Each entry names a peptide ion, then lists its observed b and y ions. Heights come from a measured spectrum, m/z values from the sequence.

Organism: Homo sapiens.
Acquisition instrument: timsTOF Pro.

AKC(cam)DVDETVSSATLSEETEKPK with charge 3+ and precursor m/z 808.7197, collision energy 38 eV
244.166 46 y2
360.170 46 b3
372.261 37 y3
460.195 40 b8^2
474.238 22 y8^2
475.197 67 b4
501.303 44 y4
509.729 20 b9^2
553.245 55 b10^2
574.265 42 b5
581.304 84 y10^2
596.761 23 b11^2
602.351 80 y5
616.822 23 y11^2
632.280 78 b12^2
660.338 41 y12^2
682.804 100 b13^2
689.292 34 b6
703.854 11 y13^2
731.393 48 y6
739.346 9 b14^2
753.388 29 y14^2
782.862 38 b15^2
818.335 21 b7
860.436 57 y7
868.433 66 y16^2
911.904 42 b17^2
919.383 19 b8
925.947 21 y17^2
947.468 57 y8
975.481 42 y18^2
1018.451 32 b9
1026.949 33 b19^2
1032.995 18 y19^2
1060.552 73 y9
1090.997 45 b20^2
1105.483 65 b10
1113.010 70 y20^2
1161.600 34 y10
1192.515 11 b11
1263.552 35 b12
1319.669 31 y12
1364.600 54 b13
1406.701 22 y13

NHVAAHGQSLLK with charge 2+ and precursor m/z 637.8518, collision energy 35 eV
252.109 72 b2
351.178 56 b3
422.215 41 b4
460.313 32 y4
493.252 100 b5
588.372 29 y5
630.311 26 b6
645.393 26 y6
782.452 51 y7
853.489 55 y8
902.423 13 b9
924.526 44 y9
1023.595 49 y10

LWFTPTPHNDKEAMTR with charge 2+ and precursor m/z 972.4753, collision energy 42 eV
300.171 38 b2
447.239 18 b3
478.244 96 y4
548.287 90 b4
735.382 100 y6
964.452 14 y8
1198.563 32 y10

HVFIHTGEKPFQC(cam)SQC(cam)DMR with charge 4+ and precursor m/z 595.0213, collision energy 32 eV
237.135 30 b2
306.159 86 y2
317.677 59 b5^2
368.200 85 b6^2
384.203 29 b3
396.711 78 b7^2
421.186 41 y3
461.233 63 b8^2
497.287 74 b4
525.280 44 b9^2
573.806 60 b10^2
581.217 64 y4
616.236 100 y9^2
634.346 53 b5
709.276 95 y5
711.370 63 b12^2
728.810 96 y11^2
792.415 51 b7
796.308 64 y6
821.842 95 y13^2
834.901 47 b14^2
872.366 73 y14^2
921.458 58 b8
940.895 56 y15^2
956.338 37 y7
1049.553 59 b9
1084.397 30 y8
1231.465 79 y9

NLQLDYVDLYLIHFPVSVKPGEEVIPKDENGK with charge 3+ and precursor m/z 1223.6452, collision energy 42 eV
318.177 37 y3
356.193 75 b3
469.277 100 b4
562.247 53 y5
584.304 18 b5
787.394 23 y7
1035.049 37 y19^2
1160.121 100 y21^2
1178.141 37 b20^2
1216.663 19 y22^2
1298.194 39 y23^2
1354.737 81 y24^2
1600.837 19 b13

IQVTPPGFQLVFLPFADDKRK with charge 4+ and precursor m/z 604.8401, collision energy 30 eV
242.150 33 b2
273.672 60 y4^2
341.218 52 b3
366.704 22 y6^2
431.309 100 y3
440.238 40 y7^2
442.266 51 b4
488.764 38 y8^2
539.319 34 b5
545.306 81 y9^2
546.336 8 y4
618.840 21 y10^2
636.372 7 b6
661.363 26 y5
668.375 26 y11^2
693.393 97 b7
724.917 76 y12^2
732.400 35 y6
788.946 26 y13^2
840.461 46 b8
879.468 23 y7
939.517 17 y16^2
968.520 20 b9
976.521 47 y8
988.044 33 y17^2
1089.605 7 y9

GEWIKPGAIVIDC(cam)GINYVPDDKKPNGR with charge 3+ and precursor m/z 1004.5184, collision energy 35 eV
373.151 46 b3
443.236 46 y4
486.235 24 b4
513.770 86 y9^2
571.331 74 y5
699.426 84 y6
814.453 40 y7
1026.533 62 y9
1151.086 24 y21^2
1157.065 100 b21^2
1199.613 22 y22^2

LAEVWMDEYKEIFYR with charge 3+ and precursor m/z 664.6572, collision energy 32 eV
314.171 52 b3
338.182 37 y2
413.239 36 b4
485.251 53 y3
574.293 26 y8^2
598.335 44 y4
599.319 22 b5
631.806 87 y9^2
697.326 100 y10^2
697.818 32 b11^2
727.377 33 y5
790.366 69 y11^2
839.900 52 y12^2
855.472 37 y6
904.422 39 y13^2
909.426 8 b14^2
939.940 90 y14^2
1018.536 10 y7
1147.578 31 y8
1262.605 39 y9
1265.587 9 b10
1393.646 23 y10
1394.630 38 b11
1678.793 9 y12

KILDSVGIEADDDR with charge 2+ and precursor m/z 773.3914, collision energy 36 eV
242.186 84 b2
290.146 46 y2
355.270 66 b3
405.173 43 y3
470.297 100 b4
520.200 59 y4
557.329 75 b5
591.237 39 y5
656.398 48 b6
713.419 39 b7
720.279 48 y6
826.503 75 b8
833.364 66 y7
890.385 18 y8
955.546 18 b9
989.453 36 y9
1076.485 61 y10
1191.512 18 y11
1304.596 20 y12
1417.681 18 y13

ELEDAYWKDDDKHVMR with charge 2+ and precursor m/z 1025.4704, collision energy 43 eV
542.287 76 y4
558.241 79 b5
670.382 100 y5
785.409 29 y6
1015.463 62 y8